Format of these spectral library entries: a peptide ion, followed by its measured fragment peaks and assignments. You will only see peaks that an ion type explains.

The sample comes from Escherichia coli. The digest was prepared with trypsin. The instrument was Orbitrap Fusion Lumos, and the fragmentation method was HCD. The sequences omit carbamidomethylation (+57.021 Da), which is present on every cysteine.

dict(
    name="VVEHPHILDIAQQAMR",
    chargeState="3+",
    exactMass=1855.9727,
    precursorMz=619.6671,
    msms={171.150: (364, "a2"), 175.120: (157, "y1"), 199.145: (207, "b2"), 235.120: (144, "internal HP"), 377.198: (205, "y3"), 406.726: (227, "b7 2+"), 463.268: (194, "b8 2+"), 505.257: (367, "y4"), 520.782: (1000, "b9 2+"), 577.324: (428, "b10 2+"), 612.843: (320, "b11 2+"), 613.992: (217, "prec-NH3 3+"), 616.290: (140, "y5-NH3"), 633.316: (641, "y5"), 696.877: (332, "y12 2+"), 699.360: (303, "b6"), 704.354: (789, "y6"), 812.444: (201, "b7"), 817.438: (288, "y7"), 820.922: (167, "y14-H2O 2+"), 829.929: (552, "y14 2+"), 879.462: (249, "y15 2+"), 932.465: (658, "y8"), 1040.556: (391, "b9"), 1045.549: (398, "y9")}
)
Conf.: confident, 99%

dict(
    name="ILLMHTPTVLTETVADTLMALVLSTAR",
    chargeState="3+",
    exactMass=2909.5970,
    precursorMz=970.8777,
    msms={347.205: (408, "y3"), 434.237: (1000, "y4"), 547.322: (442, "y5"), 646.390: (502, "y6"), 709.409: (100, "b6"), 716.900: (354, "b13-H2O 2+"), 725.905: (116, "b13 2+"), 759.475: (445, "y7"), 766.434: (273, "b14-H2O 2+"), 810.958: (119, "b15 2+"), 830.512: (586, "y8"), 909.990: (210, "b17-H2O 2+"), 918.995: (253, "b17 2+"), 961.552: (890, "y9"), 964.873: (146, "prec-H2O 3+"), 965.206: (338, "prec-NH3 3+"), 966.532: (248, "b18-H2O 2+"), 975.536: (96, "b18 2+"), 1006.578: (156, "b9"), 1041.058: (101, "b19 2+"), 1067.570: (143, "b20-H2O 2+"), 1074.637: (274, "y10"), 1076.576: (190, "b20 2+"), 1119.663: (209, "b10"), 1124.114: (117, "b21-H2O 2+"), 1133.118: (231, "b21 2+"), 1173.648: (110, "b22-H2O 2+"), 1175.686: (164, "y11"), 1182.653: (235, "b22 2+"), 1239.195: (212, "b23 2+"), 1290.712: (336, "y12"), 1361.749: (541, "y13")}
)
Conf.: confident, 99%

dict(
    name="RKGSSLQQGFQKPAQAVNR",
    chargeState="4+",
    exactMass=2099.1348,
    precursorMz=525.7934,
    msms={306.186: (81, "b6-H2O 2+"), 315.191: (71, "b6 2+"), 333.157: (110, "internal QGF"), 370.215: (72, "b7-H2O 2+"), 370.707: (89, "b7-NH3 2+"), 378.213: (219, "y7 2+"), 443.250: (225, "b8 2+"), 459.269: (150, "y4"), 471.761: (87, "b9 2+"), 506.290: (84, "y9 2+"), 516.291: (70, "b5"), 521.537: (658, "prec-NH3 4+"), 521.787: (623, "prec-NH3 4+ iso1"), 579.825: (175, "y10 2+"), 587.328: (124, "y5"), 601.380: (119, "a6"), 608.335: (1000, "y11 2+"), 629.375: (307, "b6"), 658.365: (82, "y6"), 663.854: (359, "y12-NH3 2+"), 672.365: (693, "y12 2+"), 727.882: (218, "y13-NH3 2+"), 736.395: (153, "y13 2+"), 755.419: (772, "y7"), 883.514: (88, "y8")}
)
Conf.: confident, 99%

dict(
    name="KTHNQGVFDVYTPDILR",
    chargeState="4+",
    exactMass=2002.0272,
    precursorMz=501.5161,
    msms={175.120: (40, "y1"), 263.104: (38, "internal FD"), 265.119: (30, "internal YT"), 288.204: (29, "y2"), 307.188: (536, "y5 2+"), 357.712: (116, "y6 2+"), 383.205: (86, "b7 2+"), 401.289: (112, "y3"), 464.232: (123, "b12 3+"), 497.014: (380, "prec-H2O 4+"), 497.264: (431, "prec-NH3 4+"), 505.741: (36, "b9-NH3 2+"), 514.253: (484, "b9 2+"), 516.316: (149, "y4"), 563.788: (605, "b10 2+"), 610.822: (29, "y10-H2O 2+"), 613.369: (1000, "y5"), 645.319: (293, "b11 2+"), 695.843: (134, "b12 2+"), 714.417: (190, "y6"), 765.403: (35, "b7"), 859.470: (38, "y7-H2O"), 877.480: (38, "y7"), 1027.499: (91, "b9"), 1126.567: (87, "b10")}
)
Conf.: confident, 99%